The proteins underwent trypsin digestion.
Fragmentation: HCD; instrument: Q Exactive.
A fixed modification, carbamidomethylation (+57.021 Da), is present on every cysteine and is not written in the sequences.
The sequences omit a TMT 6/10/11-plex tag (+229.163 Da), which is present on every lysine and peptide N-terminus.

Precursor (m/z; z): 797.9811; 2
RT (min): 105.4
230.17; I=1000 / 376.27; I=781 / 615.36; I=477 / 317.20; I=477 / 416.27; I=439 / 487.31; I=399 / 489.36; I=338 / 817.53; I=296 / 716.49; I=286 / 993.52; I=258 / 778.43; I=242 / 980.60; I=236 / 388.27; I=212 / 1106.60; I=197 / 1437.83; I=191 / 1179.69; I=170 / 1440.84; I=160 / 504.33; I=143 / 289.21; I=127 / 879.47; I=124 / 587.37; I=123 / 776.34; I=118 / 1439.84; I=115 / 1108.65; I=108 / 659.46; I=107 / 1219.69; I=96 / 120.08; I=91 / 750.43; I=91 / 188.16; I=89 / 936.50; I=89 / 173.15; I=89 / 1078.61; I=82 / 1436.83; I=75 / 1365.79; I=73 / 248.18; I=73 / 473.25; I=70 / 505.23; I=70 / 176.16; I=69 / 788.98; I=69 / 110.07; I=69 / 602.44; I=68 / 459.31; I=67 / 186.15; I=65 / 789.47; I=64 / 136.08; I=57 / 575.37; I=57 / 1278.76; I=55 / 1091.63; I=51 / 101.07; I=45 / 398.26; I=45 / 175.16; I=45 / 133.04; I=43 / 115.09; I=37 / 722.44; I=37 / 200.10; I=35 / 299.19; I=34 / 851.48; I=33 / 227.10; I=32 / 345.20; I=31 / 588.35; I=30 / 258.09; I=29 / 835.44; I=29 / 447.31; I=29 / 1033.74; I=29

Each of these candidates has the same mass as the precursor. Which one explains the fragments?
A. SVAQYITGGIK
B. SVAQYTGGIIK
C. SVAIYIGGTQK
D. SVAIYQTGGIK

B; SVAQYTGGIIK.

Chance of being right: 0.99
Fragment annotation: 101.07 imm. Q, 136.08 imm. Y, 200.10 internal AQ, 230.17 tag ion, 289.21 a1, 317.20 b1, 376.27 y1, 388.27 a2, 398.26 b2-H2O, 416.27 b2, 459.31 a3, 487.31 b3, 489.36 y2, 587.37 a4, 602.44 y3, 615.36 b4, 659.46 y4, 716.49 y5, 750.43 a5, 778.43 b5, 788.98 p-H2O²⁺, 789.47 p-NH3²⁺, 817.53 y6, 851.48 a6, 879.47 b6, 936.50 b7, 980.60 y7, 993.52 b8, 1078.61 a9, 1091.63 y8-NH3, 1106.60 b9, 1108.65 y8, 1179.69 y9, 1219.69 b10, 1278.76 y10